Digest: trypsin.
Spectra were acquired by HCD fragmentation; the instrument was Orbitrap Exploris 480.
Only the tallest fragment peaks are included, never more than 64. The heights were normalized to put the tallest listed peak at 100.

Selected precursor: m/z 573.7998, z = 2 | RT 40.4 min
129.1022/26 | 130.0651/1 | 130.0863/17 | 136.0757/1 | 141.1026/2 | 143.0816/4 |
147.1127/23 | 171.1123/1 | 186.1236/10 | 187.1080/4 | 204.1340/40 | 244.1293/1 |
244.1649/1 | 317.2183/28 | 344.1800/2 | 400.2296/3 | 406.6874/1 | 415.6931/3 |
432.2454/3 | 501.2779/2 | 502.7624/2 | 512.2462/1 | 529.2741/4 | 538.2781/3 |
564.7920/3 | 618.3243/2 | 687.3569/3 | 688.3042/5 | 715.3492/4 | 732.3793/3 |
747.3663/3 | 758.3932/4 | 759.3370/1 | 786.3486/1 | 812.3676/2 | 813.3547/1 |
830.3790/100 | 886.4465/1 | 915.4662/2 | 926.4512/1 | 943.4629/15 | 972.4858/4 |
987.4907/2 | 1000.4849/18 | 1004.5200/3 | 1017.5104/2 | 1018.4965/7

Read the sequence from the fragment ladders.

Precursor (2+) at m/z 573.7998: neutral mass 1145.585 Da.

y ladder, starting at 19.018 for water plus a proton, read from the C-terminus:
y1 147.1127: +128.0949 = K
y2 204.1340: +57.0213 = G
y3 317.2183: +113.0843 = L/I
y4 432.2454: +115.0271 = D
y5 618.3243: +186.0789 = W
y6 747.3663: +129.0420 = E
y8 1004.5200: +257.1537 = a gap (could be E + K, or R + T, in either order)
Beyond the last y ion, up to the whole peptide (MH+): 142.07 = tentatively A + A

b series (read from the N-terminus; start 1.007, a proton):
b2 143.0816: +142.0743 = tentatively A + A
b3 244.1293: +101.0477 = T
b4 400.2296: +156.1003 = R
b5 529.2741: +129.0445 = E
b6 715.3492: +186.0751 = W
b7 830.3790: +115.0298 = D
b8 943.4629: +113.0839 = L/I
b9 1000.4849: +57.0220 = G
Going from the last b ion to the whole peptide (MH+ minus water): 128.10 = K

Sequence with mass gaps: [142.0743 Da]TREWDLGK. I and L are not distinguished.

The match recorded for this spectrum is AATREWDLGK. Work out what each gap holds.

The gap of 142.0743 is AA, calculated 142.074.
Peptide mass: 1145.583 Da (calculated).

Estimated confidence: 0.99
Peak identities:
mz,ion
830.3790,b7
204.1340,y2
317.2183,y3
129.1022,y1-H2O
147.1127,y1
1000.4849,b9
130.0863,y1-NH3
943.4629,b8
186.1236,y2-H2O
187.1080,y2-NH3
529.2741,b5
972.4858,a9
143.0816,b2
715.3492,b6
432.2454,y4
1004.5200,y8
687.3569,a6
415.6931,b7(2+)
400.2296,b4
564.7920,prec-H2O(2+)
747.3663,y6
538.2781,y9(2+)
618.3243,y5
812.3676,b7-H2O
915.4662,a8
501.2779,a5
987.4907,y8-NH3
502.7624,y8(2+)
406.6874,b7-H2O(2+)
813.3547,b7-NH3
244.1293,b3
886.4465,y7-NH3
171.1123,internal LG
512.2462,b5-NH3